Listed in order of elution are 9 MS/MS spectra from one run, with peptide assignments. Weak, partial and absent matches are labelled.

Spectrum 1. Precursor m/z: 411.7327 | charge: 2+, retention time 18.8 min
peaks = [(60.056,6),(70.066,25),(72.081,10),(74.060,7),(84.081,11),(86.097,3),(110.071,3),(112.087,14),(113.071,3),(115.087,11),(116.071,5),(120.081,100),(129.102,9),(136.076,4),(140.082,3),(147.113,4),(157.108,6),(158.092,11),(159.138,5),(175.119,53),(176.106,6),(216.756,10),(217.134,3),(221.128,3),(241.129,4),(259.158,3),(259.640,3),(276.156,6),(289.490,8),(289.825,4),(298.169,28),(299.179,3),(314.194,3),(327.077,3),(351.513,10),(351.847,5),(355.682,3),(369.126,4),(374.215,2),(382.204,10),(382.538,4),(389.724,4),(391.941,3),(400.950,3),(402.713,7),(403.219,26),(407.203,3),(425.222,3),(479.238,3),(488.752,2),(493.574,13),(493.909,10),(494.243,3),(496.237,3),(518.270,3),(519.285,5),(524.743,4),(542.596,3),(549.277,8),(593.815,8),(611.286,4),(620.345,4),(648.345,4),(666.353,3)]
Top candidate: RFSGTVR - 50%
Observed mass: 821.451 Da
Explained peaks:
- 72.081: immonium V
- 74.060: immonium T
- 112.087: immonium R-NH3
- 120.081: immonium F
- 157.108: y1-H2O
- 158.092: y1-NH3
- 175.119: y1
- 403.219: precursor-NH3(2+)
- 519.285: y5
- 549.277: b5
- 648.345: b6
- 666.353: y6

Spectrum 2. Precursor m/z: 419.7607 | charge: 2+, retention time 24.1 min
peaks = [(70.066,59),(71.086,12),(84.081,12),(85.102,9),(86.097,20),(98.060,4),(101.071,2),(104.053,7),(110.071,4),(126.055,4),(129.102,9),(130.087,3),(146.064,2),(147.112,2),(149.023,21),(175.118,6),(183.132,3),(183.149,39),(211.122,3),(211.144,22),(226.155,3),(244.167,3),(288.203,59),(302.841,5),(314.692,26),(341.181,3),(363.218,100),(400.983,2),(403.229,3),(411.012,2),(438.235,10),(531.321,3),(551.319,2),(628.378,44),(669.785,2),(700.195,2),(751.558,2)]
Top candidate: unknown
Observed mass: 837.507 Da

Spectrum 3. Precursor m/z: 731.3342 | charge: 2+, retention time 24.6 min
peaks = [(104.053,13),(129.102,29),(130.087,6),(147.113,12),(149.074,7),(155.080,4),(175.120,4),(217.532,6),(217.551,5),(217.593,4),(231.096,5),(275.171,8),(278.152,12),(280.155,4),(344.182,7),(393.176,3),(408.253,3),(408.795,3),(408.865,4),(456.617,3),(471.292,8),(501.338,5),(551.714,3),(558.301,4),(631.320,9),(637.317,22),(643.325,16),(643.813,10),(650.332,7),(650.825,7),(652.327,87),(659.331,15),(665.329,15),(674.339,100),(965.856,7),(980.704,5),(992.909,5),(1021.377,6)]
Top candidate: unassigned
Observed mass: 1460.654 Da

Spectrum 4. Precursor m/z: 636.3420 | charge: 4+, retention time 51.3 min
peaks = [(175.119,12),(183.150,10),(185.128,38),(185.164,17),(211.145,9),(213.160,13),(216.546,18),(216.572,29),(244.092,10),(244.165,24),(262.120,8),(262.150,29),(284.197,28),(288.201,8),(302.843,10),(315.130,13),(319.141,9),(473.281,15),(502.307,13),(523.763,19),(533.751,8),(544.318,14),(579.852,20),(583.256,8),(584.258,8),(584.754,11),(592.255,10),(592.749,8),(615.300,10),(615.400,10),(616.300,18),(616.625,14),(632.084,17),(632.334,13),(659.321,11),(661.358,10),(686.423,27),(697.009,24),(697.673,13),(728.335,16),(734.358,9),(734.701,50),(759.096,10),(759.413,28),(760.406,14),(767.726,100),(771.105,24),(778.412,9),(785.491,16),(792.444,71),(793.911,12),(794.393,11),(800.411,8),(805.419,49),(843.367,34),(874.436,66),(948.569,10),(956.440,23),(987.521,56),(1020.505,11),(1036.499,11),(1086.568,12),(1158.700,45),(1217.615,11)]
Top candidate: none found
Observed mass: 2541.339 Da

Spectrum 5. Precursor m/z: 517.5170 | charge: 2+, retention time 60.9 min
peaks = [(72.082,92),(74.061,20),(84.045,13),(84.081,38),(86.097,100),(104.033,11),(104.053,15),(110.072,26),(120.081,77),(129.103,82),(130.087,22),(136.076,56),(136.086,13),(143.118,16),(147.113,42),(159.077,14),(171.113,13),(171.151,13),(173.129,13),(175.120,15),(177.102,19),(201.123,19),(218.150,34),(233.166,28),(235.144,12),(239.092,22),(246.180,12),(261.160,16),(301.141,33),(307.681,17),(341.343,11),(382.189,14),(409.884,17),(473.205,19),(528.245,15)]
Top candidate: none found
Observed mass: 1033.019 Da

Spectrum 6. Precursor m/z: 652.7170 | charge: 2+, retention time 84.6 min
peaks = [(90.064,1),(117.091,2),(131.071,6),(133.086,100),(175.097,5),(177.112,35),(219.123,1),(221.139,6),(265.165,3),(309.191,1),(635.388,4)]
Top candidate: not identified
Observed mass: 1303.419 Da

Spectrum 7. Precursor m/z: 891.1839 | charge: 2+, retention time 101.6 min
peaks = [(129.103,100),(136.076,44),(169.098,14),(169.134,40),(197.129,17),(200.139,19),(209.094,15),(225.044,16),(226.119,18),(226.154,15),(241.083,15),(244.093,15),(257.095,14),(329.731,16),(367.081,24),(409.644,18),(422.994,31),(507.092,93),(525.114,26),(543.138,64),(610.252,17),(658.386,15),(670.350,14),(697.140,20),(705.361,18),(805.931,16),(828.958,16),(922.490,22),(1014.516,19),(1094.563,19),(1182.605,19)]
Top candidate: unidentified
Observed mass: 1780.353 Da

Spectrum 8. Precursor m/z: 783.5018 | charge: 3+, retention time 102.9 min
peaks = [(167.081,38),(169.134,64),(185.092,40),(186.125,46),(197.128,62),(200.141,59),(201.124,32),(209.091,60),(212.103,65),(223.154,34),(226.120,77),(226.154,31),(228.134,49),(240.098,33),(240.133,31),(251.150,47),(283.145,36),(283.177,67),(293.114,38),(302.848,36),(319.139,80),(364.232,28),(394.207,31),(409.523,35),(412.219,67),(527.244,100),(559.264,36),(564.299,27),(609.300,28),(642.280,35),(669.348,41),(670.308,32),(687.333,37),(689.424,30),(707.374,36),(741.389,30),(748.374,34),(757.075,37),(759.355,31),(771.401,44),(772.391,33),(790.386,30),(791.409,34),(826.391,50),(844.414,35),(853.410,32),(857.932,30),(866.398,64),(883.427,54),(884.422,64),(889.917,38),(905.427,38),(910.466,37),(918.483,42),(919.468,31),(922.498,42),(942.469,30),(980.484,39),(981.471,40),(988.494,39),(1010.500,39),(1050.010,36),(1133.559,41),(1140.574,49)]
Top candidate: unknown
Observed mass: 2347.484 Da

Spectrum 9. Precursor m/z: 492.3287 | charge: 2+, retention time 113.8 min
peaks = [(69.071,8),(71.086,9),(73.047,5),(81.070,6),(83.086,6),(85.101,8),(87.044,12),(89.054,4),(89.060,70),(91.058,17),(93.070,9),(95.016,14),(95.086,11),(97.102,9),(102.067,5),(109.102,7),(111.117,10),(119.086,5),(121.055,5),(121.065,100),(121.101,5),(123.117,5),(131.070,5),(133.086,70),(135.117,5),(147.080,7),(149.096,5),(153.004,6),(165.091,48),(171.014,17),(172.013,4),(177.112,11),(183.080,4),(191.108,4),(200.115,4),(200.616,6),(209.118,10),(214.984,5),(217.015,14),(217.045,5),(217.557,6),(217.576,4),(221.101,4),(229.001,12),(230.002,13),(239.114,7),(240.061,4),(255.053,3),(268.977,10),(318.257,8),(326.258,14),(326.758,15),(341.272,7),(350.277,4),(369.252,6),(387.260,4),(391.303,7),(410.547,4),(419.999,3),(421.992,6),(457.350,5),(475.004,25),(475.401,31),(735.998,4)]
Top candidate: no reliable match
Observed mass: 982.643 Da

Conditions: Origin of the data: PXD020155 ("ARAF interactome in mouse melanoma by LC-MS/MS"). Species sampled: Mus musculus. Sample details: strain: NRAS-mutated mouse melanoma cells; material: cultured melanoma cells; medium: HAM F-12 with 10% fetal bovine serum; extract: anti-ARAF immunoprecipitation, on-bead tryptic digest. Digestion of the proteins employed trypsin. Precursors were fragmented using HCD; instrument: Q Exactive HF-X.